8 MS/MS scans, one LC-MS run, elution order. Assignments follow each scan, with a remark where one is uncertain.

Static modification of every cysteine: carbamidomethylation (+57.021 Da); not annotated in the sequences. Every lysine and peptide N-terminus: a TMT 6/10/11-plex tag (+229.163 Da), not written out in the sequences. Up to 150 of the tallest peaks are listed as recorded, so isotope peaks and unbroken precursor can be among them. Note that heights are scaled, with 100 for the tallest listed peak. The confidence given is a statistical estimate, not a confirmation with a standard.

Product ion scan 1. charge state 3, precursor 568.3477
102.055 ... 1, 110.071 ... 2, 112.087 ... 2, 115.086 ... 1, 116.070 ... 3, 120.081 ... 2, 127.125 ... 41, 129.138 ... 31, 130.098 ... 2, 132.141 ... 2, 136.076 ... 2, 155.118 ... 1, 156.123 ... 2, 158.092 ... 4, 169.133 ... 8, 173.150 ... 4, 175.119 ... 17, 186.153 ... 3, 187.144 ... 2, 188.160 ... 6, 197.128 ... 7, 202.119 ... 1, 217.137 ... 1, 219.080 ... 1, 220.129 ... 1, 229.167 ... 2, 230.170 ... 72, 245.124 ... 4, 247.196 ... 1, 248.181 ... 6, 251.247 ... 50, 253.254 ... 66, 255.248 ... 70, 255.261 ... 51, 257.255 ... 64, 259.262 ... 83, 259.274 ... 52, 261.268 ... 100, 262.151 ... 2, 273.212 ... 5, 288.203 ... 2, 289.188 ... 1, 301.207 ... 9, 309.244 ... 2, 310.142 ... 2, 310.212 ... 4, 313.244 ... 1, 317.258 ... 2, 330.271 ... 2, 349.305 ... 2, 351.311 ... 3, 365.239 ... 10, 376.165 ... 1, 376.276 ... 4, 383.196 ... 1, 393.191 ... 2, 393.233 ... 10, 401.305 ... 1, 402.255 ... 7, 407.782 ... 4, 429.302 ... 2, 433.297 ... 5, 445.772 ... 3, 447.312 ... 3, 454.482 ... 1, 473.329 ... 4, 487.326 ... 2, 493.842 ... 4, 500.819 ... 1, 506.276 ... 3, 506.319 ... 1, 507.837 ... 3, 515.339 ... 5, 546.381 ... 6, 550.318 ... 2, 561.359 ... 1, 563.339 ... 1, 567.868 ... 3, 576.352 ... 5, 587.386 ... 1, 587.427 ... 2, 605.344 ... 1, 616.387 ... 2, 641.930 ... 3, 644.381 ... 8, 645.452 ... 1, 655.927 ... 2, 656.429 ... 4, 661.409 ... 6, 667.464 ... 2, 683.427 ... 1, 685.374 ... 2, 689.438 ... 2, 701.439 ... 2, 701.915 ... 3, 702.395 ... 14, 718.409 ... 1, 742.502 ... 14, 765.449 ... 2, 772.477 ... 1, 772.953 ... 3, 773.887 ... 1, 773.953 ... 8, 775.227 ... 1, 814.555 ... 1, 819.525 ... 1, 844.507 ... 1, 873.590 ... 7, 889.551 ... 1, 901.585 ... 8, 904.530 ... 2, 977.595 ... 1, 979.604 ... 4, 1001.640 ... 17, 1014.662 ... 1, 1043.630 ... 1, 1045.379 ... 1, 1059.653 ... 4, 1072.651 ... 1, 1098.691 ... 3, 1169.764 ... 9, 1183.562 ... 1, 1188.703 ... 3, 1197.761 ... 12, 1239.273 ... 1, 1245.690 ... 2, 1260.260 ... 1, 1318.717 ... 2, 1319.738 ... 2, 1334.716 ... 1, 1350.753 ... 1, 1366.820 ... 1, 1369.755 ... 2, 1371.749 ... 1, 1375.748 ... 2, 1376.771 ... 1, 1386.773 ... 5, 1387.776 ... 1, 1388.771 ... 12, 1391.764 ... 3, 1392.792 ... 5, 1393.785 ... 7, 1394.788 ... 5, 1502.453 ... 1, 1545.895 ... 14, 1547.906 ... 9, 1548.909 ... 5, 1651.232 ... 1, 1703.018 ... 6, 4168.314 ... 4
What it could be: {"ATLEKPVLMSR": "90%"}
Annotated peaks:
cleaved tag	230.170
reporter	127.125
reporter	129.138
y(1)	175.119
b(5)	1001.640
y(6)	702.395
b(7)	1197.761
b(1)	301.207
a(7)	1169.764
b(4)	644.381
b(2)	402.255
prec	1703.018
a(1)	273.212
b(3)	515.339
y(1)-NH3	158.092
y(7)	1059.653
y(2)-NH3	245.124
b(6)	1098.691
y(8)	1188.703
y(10)^2+	701.915
y(4)	506.276
Imm-R-NH3	112.087
y(2)	262.151
y(3)	393.191
a(4)	616.387
y(6)-NH3	685.374
b(8)^2+	655.927
y(3)-NH3	376.165
y(5)	605.344
Imm-E	102.055

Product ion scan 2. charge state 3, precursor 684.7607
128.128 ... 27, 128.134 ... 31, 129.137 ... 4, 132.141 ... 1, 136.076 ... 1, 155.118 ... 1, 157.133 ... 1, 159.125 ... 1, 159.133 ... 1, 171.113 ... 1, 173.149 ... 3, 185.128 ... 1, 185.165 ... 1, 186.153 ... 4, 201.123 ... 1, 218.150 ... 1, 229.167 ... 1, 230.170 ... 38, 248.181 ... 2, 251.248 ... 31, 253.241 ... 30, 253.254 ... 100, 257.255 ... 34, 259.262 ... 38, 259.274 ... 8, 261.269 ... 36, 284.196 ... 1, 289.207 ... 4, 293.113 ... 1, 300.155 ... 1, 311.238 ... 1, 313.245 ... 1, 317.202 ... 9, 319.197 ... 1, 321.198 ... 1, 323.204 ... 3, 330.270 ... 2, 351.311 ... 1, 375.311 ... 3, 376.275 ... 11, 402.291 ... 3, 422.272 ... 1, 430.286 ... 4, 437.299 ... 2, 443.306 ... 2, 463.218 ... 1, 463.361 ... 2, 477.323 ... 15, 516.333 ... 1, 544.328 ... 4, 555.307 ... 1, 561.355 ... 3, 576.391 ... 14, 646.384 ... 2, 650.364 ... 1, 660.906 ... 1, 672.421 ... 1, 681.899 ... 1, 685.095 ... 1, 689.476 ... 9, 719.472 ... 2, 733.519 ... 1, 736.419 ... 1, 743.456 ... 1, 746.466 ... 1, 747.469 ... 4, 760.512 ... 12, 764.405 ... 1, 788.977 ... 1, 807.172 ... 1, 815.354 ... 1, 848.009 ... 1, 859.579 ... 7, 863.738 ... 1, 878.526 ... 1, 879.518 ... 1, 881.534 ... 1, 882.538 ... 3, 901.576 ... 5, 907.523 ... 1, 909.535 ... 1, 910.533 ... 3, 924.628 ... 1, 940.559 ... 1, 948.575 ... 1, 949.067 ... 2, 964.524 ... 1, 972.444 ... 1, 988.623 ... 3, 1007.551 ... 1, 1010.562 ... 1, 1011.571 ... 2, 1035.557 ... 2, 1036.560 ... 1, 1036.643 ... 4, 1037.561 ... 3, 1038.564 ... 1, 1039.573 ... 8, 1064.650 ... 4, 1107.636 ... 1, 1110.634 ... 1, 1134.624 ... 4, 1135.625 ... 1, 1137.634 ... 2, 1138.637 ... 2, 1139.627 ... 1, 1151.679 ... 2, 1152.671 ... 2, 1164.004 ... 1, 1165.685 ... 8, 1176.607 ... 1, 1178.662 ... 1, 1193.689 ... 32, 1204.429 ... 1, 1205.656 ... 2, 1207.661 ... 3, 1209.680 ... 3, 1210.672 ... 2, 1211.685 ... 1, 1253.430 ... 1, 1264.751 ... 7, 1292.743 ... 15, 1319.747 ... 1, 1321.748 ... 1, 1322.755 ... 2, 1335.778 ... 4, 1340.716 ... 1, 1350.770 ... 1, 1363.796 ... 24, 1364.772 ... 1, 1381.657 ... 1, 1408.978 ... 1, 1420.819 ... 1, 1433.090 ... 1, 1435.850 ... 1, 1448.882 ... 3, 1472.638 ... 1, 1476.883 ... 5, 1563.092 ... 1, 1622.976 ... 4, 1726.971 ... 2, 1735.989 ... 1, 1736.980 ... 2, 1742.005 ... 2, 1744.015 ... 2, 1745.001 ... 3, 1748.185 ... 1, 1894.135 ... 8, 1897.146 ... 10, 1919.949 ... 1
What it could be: {"SINKYEVAIVTK": "99%"}
Annotated peaks:
cleaved tag	230.170
b(6)	1193.689
reporter	128.134
reporter	128.128
b(8)	1363.796
y(2)	477.323
y(3)	576.391
y(5)	760.512
y(1)	376.275
y(4)	689.476
b(1)	317.202
y(6)	859.579
b(9)	1476.883
a(1)	289.207
b(5)	1064.650
reporter	129.137
y(10)	1622.976
b(2)	430.286
b(3)	544.328
y(7)	988.623
a(9)	1448.882
a(2)	402.291
y(8)	1151.679
y(9)-NH3^2+	746.466
int(VAI)	284.196
int(EVA)	300.155
Imm-Y	136.076
a(3)	516.333
int(YEVA)	463.218

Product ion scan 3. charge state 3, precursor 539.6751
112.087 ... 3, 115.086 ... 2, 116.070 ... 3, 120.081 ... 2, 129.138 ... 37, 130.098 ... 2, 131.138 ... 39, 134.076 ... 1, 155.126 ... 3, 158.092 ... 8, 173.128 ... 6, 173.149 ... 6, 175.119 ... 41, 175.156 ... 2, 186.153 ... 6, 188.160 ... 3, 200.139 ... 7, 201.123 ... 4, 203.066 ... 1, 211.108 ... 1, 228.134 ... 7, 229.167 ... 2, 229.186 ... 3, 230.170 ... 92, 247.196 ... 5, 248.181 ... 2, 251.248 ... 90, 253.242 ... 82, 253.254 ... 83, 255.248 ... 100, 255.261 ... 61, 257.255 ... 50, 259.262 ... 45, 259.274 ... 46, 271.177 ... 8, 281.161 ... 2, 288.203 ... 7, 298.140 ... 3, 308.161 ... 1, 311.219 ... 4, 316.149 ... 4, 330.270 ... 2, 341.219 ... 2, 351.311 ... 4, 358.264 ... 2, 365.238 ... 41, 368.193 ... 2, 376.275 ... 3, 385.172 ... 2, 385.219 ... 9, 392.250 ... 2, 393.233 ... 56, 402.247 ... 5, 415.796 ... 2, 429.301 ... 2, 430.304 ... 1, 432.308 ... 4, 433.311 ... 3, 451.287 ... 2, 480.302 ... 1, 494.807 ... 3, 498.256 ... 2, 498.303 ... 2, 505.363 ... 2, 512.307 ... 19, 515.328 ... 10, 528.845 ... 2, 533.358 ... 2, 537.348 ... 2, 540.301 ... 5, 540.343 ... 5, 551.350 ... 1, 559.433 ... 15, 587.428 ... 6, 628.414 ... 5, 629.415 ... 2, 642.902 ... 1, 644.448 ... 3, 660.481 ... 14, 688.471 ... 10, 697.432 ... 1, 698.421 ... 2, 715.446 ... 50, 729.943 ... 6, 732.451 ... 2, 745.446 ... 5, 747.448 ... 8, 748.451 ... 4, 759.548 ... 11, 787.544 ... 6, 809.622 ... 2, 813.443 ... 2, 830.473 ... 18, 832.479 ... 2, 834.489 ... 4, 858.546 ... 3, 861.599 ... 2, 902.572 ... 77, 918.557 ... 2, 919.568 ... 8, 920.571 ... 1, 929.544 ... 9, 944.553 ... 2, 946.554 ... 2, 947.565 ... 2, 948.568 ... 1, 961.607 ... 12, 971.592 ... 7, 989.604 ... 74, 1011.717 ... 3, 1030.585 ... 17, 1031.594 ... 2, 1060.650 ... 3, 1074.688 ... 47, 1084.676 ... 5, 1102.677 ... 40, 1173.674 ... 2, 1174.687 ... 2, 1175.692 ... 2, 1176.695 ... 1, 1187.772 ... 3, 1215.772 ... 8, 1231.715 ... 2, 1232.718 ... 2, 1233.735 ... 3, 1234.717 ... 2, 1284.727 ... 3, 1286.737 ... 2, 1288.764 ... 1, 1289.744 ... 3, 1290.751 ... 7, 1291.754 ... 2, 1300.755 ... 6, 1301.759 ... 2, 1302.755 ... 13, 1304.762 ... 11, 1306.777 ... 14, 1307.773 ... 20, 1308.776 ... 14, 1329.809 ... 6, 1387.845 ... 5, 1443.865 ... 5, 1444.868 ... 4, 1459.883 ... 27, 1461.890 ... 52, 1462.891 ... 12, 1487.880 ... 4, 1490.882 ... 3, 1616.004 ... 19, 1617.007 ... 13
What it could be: {"KTVDSLLNLR": "99%"}
Annotated peaks:
cleaved tag	230.170
b(4)	902.572
b(5)	989.604
y(6)	715.446
a(6)	1074.688
y(1)	175.119
b(6)	1102.677
reporter	131.138
reporter	129.138
y(7)	830.473
y(9)	1030.585
a(1)	559.433
a(2)	660.481
prec	1617.007
a(5)	961.607
a(3)	759.548
y(4)	515.328
b(2)	688.471
y(8)	929.544
y(3)-NH3	385.219
b(7)	1215.772
y(2)-NH3	271.177
y(1)-NH3	158.092
b(5)-H2O	971.592
y(2)	288.203
b(1)	587.428
b(8)	1329.809
b(3)	787.544
y(3)	402.247
b(6)-H2O	1084.676
y(5)	628.414
int(TVD)	316.149
Imm-R-NH3	112.087
int(TVD-H2O)	298.140
a(7)	1187.772
y(7)-NH3	813.443
y(6)-NH3	698.421
int(LLN)	341.219
y(5) isotope	629.415
y(9) isotope	1031.594
y(4)-NH3	498.303
y(6)-H2O	697.432

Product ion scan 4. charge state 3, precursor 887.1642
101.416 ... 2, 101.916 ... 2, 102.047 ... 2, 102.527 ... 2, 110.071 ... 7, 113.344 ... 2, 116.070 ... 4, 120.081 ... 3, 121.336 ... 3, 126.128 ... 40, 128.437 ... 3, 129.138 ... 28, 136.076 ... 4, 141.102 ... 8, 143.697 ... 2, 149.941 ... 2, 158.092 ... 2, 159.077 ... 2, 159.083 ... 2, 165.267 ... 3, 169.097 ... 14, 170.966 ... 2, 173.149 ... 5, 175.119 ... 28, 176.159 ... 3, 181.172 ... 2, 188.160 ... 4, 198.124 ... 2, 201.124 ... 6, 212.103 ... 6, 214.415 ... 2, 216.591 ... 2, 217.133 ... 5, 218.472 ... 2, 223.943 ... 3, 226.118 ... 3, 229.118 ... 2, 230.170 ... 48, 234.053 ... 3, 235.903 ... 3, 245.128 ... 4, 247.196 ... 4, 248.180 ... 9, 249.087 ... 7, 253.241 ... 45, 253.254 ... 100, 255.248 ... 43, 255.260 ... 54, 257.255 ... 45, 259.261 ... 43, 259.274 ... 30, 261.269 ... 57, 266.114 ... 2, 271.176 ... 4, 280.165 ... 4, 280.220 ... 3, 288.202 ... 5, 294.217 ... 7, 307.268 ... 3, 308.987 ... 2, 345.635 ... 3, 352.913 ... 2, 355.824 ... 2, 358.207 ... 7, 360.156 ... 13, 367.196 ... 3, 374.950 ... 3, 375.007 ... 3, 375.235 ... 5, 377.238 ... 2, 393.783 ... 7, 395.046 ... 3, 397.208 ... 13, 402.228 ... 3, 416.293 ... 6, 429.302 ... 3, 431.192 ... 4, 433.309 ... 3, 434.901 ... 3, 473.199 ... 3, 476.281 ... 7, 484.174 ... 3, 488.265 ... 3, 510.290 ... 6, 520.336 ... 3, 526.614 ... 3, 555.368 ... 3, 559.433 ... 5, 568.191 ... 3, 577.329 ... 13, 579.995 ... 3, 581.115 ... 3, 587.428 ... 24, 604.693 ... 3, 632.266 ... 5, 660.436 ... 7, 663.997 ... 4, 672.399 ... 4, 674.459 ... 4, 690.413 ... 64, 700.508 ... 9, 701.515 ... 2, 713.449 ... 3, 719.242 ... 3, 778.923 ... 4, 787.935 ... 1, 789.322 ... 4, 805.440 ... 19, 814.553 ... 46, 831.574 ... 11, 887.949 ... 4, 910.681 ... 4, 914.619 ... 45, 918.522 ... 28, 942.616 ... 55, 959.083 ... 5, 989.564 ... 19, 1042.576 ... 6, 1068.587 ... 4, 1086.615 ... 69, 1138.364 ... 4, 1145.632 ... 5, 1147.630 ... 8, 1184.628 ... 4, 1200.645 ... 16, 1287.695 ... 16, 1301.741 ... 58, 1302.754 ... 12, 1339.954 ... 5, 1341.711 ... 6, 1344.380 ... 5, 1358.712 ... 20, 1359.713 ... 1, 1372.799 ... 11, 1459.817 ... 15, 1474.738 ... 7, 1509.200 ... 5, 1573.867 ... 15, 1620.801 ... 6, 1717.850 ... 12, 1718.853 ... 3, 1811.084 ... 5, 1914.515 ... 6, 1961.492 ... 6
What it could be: {"KLNQPFDASNPALDLTTSIR": "99%"}
Annotated peaks:
y(10)	1086.615
y(6)	690.413
b(4)	942.616
cleaved tag	230.170
b(3)	814.553
a(4)	914.619
reporter	126.128
y(1)	175.119
reporter	129.138
y(8)	918.522
b(1)	587.428
y(13)	1358.712
y(9)	989.564
y(7)	805.440
y(11)	1200.645
y(12)	1287.695
b(10)	1573.867
b(9)	1459.817
int(PA)	169.097
int(PFD)	360.156
int(PALD)	397.208
y(5)	577.329
y(16)	1717.850
b(8)	1372.799
b(2)	700.508
int(PA-CO)	141.102
y(4)	476.281
y(3)-NH3	358.207
b(1)^2+	294.217
int(PALDL)	510.290
int(SI)	201.124
int(NP)	212.103
y(13)-NH3	1341.711
y(15)	1620.801
y(2)	288.202
int(PFDASN)	632.266
int(PF-CO)	217.133
a(1)	559.433
y(3)	375.235
int(PFDA)	431.192
y(5)-H2O^2+	280.165
y(6)-H2O	672.399
int(PF)	245.128
b(10)-NH3^2+	778.923
y(2)-NH3	271.176
Imm-F	120.081
y(16) isotope	1718.853
b(5)^2+	520.336
int(QP)	226.118
int(LD)	229.118
int(QP-CO)	198.124
y(1)-NH3	158.092
b(2) isotope	701.515
int(AS)	159.077
y(13) isotope	1359.713

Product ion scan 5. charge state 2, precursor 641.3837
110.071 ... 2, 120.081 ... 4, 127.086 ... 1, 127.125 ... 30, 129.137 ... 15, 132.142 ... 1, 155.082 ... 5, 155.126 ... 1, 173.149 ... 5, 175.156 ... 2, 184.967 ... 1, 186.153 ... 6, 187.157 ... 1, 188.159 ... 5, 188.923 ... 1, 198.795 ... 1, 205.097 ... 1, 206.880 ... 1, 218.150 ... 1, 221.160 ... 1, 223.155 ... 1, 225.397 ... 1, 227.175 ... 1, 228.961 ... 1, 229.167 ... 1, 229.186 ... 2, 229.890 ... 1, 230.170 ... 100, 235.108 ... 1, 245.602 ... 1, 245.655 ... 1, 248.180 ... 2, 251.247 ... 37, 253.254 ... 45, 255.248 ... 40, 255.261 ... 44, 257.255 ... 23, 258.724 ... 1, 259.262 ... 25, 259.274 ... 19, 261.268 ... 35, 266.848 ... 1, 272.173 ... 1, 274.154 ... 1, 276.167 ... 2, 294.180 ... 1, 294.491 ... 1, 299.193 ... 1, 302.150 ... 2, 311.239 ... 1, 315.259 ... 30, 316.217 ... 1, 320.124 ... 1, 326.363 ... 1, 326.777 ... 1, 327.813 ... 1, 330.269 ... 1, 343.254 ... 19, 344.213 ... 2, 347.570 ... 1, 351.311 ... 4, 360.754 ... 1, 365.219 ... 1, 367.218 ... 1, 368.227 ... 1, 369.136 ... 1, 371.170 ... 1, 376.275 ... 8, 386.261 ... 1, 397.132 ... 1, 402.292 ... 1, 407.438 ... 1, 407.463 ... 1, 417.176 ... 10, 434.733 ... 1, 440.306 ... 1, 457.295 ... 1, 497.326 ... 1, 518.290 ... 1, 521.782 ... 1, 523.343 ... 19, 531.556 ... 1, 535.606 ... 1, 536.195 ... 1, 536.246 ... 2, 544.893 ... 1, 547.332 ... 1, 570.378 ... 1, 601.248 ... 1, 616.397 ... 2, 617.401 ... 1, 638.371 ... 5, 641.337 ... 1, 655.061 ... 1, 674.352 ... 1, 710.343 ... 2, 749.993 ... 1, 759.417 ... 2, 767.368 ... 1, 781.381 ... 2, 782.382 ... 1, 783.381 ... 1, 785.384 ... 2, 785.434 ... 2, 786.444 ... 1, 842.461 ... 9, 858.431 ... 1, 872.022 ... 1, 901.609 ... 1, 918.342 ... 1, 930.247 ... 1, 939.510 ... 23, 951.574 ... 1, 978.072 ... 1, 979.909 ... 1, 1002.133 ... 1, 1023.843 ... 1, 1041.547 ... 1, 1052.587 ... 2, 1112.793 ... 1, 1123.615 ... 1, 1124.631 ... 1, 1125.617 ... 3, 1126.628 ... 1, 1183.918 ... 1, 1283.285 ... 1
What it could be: {"LPGFDFK": "99%"}
Annotated peaks:
cleaved tag	230.170
reporter	127.125
a(1)	315.259
y(6)	939.510
y(2)	523.343
b(1)	343.254
reporter	129.137
int(PGFD)	417.176
y(5)	842.461
y(1)	376.275
y(3)	638.371
Imm-F	120.081
int(PGF)	302.150
b(5)	759.417
y(4)	785.434
int(GFD)	320.124
b(3)	497.326
b(2)	440.306
y(4) isotope	786.444

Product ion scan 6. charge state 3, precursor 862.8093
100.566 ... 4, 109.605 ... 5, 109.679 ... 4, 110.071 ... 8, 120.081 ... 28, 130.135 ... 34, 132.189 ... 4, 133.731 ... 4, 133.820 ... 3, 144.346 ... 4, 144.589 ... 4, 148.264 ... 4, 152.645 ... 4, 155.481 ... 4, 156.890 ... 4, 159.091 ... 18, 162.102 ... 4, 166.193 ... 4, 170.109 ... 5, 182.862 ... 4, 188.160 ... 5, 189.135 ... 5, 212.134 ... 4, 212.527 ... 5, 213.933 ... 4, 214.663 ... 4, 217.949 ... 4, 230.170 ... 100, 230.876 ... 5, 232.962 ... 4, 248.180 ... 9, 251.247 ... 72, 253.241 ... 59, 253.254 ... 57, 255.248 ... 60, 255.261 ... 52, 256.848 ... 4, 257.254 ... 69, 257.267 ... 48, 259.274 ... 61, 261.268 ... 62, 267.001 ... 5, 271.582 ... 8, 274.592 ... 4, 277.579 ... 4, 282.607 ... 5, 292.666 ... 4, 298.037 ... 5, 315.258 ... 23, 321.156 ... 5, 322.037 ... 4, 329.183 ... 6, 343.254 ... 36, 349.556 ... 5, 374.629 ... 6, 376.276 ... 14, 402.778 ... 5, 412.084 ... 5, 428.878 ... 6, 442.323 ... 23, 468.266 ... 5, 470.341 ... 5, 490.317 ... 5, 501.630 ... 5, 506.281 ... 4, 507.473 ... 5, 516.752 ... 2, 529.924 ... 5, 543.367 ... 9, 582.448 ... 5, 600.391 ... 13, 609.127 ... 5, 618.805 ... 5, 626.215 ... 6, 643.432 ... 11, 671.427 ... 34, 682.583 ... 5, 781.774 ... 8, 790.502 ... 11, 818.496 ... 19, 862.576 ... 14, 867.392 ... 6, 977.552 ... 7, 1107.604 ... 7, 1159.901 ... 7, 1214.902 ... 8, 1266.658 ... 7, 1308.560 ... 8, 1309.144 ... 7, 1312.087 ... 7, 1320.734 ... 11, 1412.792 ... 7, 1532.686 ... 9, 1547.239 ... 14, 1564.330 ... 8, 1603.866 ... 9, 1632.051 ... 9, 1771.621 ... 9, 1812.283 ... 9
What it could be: {"IVTGAFFWDADGDQTKK": "99%"}
Annotated peaks:
cleaved tag	230.170
b(1)	343.254
reporter	130.135
b(5)	671.427
Imm-F	120.081
a(1)	315.258
b(2)	442.323
b(6)	818.496
Imm-W	159.091
y(1)	376.276
b(4)	600.391
a(6)	790.502
a(5)	643.432
y(8)	1320.734
y(10)-H2O	1603.866
b(3)	543.367
b(9)	1266.658

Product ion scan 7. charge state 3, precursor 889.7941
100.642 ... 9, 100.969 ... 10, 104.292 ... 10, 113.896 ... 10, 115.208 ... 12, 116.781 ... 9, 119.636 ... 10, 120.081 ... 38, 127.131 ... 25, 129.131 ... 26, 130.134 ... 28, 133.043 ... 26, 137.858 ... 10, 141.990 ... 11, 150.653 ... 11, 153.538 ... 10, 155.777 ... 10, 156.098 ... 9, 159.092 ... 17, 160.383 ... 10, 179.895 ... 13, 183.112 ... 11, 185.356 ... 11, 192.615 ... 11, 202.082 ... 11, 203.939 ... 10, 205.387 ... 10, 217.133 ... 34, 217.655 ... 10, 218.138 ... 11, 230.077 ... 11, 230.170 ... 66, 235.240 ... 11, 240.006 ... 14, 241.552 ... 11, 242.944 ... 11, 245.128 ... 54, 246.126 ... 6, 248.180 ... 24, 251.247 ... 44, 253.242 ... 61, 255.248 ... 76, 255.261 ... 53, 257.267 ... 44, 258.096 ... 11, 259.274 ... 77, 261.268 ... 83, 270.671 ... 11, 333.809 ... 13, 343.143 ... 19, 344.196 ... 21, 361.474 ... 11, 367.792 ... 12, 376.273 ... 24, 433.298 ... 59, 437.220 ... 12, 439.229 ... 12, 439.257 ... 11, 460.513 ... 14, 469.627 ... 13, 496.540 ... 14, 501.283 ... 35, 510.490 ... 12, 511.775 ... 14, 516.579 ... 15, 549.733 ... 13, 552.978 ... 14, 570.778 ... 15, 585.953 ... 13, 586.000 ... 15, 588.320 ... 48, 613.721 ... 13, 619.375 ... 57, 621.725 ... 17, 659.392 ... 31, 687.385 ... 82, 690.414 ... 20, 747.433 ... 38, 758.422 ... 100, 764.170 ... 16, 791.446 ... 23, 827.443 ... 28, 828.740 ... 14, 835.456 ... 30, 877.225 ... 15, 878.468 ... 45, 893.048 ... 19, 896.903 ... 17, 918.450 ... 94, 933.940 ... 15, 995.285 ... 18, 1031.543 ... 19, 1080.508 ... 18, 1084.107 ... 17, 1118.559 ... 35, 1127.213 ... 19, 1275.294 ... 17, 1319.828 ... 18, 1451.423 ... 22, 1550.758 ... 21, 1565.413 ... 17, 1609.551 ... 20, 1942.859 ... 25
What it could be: {"GVDSVACISVNDPFVMGAWGK": "99%"}
Annotated peaks:
b(6)	758.422
b(7)	918.450
b(5)	687.385
cleaved tag	230.170
y(2)	433.298
y(3)	619.375
b(4)	588.320
y(6)	878.468
Imm-F	120.081
y(5)	747.433
b(9)	1118.559
b(3)	501.283
a(5)	659.392
reporter	130.134
reporter	129.131
Imm-C(cam)	133.043
reporter	127.131
y(1)	376.273
int(PFV)	344.196
y(4)	690.414
b(8)	1031.543
Imm-W	159.092

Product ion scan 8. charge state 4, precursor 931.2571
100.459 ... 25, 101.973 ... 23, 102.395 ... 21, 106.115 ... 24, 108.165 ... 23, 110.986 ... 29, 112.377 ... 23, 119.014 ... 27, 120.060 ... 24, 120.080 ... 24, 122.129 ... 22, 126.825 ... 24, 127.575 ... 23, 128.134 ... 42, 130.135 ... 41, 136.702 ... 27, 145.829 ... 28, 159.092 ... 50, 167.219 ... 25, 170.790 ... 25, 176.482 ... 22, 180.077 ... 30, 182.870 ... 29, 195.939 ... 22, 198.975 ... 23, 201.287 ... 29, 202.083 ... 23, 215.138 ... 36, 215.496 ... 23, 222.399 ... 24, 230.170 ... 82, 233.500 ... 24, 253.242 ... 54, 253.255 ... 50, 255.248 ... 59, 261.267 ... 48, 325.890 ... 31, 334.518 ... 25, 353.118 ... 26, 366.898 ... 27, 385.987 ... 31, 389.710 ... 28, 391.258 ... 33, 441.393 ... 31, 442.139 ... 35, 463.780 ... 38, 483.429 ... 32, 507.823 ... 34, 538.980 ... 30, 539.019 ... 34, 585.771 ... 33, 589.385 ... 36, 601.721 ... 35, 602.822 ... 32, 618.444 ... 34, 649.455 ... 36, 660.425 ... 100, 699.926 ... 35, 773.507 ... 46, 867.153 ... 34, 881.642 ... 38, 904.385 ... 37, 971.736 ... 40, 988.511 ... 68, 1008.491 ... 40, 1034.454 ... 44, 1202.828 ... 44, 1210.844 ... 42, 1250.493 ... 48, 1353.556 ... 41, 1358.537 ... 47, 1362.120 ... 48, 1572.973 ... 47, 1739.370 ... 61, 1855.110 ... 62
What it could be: {"QAGLTKDEIDMWEINEAFSNVVLANVK": "60%"}
Annotated peaks:
y(4)	660.425
cleaved tag	230.170
b(13)^2+	988.511
Imm-W	159.092
y(5)	773.507
reporter	128.134
reporter	130.135
y(3)	589.385
Imm-F	120.080

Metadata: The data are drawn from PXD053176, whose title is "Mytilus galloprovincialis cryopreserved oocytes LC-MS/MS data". This sample is of Mytilus galloprovincialis origin. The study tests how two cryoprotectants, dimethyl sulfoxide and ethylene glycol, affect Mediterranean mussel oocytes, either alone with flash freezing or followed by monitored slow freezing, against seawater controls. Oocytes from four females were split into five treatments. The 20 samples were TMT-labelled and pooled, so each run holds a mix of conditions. The sample: material: oocytes; multiplexed conditions: seawater control, DMSO 1.5 M, ethylene glycol 1.5 M, each cryoprotectant with flash freezing or monitored slow freezing; fraction: 7. Proteolysis: trypsin. Instrument for these spectra: LTQ Orbitrap Elite.